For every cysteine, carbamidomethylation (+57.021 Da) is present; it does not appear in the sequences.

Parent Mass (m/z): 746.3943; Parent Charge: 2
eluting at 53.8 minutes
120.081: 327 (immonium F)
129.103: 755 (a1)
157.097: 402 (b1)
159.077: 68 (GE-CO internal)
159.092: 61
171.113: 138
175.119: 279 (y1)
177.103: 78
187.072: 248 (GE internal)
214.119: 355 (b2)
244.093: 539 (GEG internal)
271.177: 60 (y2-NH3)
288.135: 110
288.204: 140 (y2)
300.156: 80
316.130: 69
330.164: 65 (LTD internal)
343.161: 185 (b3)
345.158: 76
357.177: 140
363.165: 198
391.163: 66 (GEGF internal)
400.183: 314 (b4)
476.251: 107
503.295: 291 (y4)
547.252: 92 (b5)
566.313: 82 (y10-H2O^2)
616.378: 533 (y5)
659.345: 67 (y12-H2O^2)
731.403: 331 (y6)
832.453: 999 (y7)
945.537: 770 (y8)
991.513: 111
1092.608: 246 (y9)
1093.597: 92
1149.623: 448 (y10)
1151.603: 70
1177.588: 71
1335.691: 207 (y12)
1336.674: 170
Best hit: [+43.0058]-IGEGFLTDLSQLR
Reliability: fairly confident
Competing matches: nothing close
Theoretical neutral mass: 1490.7729 Da
Share of listed intensity explained: 83%
Bond coverage: 11 of 12
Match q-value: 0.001
Order not shown by the fragments: S10-Q11

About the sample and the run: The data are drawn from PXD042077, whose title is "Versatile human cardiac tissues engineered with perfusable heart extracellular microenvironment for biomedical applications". Sample species: Sus scrofa domesticus. Digested with trypsin. Setup: Q Exactive HF, HCD.